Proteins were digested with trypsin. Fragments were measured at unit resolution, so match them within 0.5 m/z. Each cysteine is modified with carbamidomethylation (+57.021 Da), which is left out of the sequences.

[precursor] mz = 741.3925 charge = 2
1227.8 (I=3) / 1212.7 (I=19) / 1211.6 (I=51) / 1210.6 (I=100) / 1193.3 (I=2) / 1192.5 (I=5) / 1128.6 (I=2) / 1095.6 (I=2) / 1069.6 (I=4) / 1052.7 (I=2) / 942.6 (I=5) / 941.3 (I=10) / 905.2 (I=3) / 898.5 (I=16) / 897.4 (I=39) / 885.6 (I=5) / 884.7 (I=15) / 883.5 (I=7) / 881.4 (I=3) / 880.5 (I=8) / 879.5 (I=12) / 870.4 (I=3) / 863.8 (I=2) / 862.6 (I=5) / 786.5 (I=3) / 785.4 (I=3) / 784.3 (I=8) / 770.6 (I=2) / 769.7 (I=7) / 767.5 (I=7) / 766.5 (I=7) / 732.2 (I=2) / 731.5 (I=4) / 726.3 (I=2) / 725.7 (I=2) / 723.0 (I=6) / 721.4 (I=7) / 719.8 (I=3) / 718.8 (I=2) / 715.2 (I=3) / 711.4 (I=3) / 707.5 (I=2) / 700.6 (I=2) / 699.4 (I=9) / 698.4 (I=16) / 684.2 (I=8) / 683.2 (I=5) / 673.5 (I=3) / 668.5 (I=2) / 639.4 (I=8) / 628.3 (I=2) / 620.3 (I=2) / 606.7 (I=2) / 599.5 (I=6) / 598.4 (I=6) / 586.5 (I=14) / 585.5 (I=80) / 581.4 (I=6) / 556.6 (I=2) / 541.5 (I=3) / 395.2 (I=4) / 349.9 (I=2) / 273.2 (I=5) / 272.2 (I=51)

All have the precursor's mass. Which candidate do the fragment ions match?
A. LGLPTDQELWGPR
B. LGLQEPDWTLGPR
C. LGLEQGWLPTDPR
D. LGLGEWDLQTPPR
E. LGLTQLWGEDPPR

C. Matched b and y ions: 6 for A, 5 for B, 14 for C, 6 for D and 3 for E.

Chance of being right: 99%
Assigned peaks:
272.2: y2
349.9: y6^2+
395.2: b4-H2O
585.5: y5
586.5: y5 M+1
598.4: b6
698.4: y6
699.4: y6 M+1
766.5: b7-H2O
767.5: b7-NH3
784.3: b7
785.4: b7 M+1
879.5: b8-H2O
884.7: y7
885.6: y7 M+1
897.4: b8
898.5: b8 M+1
941.3: y8
1069.6: y9
1095.6: b10
1192.5: b11-H2O
1193.3: b11-H2O M+1
1210.6: b11
1211.6: b11 M+1